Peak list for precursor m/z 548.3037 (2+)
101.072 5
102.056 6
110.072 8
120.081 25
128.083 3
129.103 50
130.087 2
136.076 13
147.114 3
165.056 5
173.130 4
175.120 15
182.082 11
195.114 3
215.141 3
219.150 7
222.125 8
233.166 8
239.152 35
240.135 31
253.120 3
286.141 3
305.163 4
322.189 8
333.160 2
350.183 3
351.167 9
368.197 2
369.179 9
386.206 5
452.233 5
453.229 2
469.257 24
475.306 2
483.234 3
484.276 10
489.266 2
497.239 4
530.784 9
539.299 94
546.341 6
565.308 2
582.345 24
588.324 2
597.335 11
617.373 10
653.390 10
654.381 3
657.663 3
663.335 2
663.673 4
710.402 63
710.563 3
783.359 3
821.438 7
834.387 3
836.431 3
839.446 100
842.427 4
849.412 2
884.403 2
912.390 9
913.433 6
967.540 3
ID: QKEGALFFR, confident, 99%
Modifications: none
Chemical formula: C51H78N14O13
Theoretical neutral mass: 1094.5873 Da
Error: +5.1 ppm
Intensity explained: 65%
Cleavages seen: 7 of 8
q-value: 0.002
Precursor neutral mass: 1094.593 Da
Annotated peaks: {"y1": 175.120, "y2": 322.189, "y3": 469.257, "y4": 582.345, "y6": 710.402, "y7": 839.446, "y8": 967.540, "y8++": 484.276, "b3": 386.206, "y2-NH3": 305.163, "y3-NH3": 452.233, "y7-H2O": 821.438, "b2-H2O": 239.152, "b2-NH3": 240.135, "b3-H2O": 368.197, "b3-NH3": 369.179, "b5-NH3": 497.239, "a1": 101.072, "parent-H2O++": 539.299, "imm. E": 102.056, "imm. F": 120.081}

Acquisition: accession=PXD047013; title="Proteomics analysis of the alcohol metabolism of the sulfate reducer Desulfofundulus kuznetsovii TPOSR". Origin (species): Desulfofundulus sp. TPOSR. Experimental condition: strain: TPOSR (DSM 110707); genome: GCF_011393055.1; material: cells; treatment: methanol (20 mM) as electron donor; time: mid-exponential phase. Digest: trypsin. Fragmentation: HCD; instrument: Orbitrap Exploris 480.